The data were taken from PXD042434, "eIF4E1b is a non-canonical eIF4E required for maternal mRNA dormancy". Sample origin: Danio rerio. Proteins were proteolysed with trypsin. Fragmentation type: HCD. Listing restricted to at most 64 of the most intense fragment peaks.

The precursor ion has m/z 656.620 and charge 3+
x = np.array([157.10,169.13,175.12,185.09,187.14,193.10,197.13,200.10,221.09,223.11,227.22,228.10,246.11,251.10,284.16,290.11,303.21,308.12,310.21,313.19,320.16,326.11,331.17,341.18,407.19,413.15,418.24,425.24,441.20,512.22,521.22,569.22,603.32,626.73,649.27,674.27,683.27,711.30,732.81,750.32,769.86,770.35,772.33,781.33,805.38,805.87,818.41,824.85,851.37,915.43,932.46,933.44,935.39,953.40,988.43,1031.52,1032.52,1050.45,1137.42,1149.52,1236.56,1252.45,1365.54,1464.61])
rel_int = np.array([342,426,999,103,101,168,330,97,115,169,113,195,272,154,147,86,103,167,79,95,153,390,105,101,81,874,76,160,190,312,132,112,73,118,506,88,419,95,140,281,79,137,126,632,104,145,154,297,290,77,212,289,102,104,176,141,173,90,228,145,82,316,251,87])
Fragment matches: y1 at 175.12, y2 at 326.11, y3 at 413.15, y4 at 512.22, y5 at 649.27, y6 at 750.32, y7 at 851.37, y8 at 988.43, y9 at 1137.42, y9++ at 569.22, y10 at 1252.45, y10++ at 626.73, y11 at 1365.54, y11++ at 683.27, y12 at 1464.61, y12++ at 732.81, y13++ at 781.33, y14++ at 824.85, b2 at 157.10, b3 at 320.16, b4 at 407.19, b6 at 603.32, y11-H2O++ at 674.27, y13-H2O++ at 772.33, internal PV-CO at 169.13, internal SP at 185.09, internal GY-CO at 193.10, internal PV at 197.13, internal GY at 221.09, internal YS-CO at 223.11, internal YS at 251.10, internal SPV at 284.16, internal GYS-H2O at 290.11, internal GYS at 308.12, internal PVL at 310.21, internal PVLD at 425.24, internal PVLDC[+45.9877]H at 711.30
Suggested sequence: VGYSPVLDC[+45.9877]HTTHVSC[+47.9847]R
Est. probability: 0.40
Alternatives: something unlisted (prob. 0.60)
Precursor neutral mass: 1966.838 Da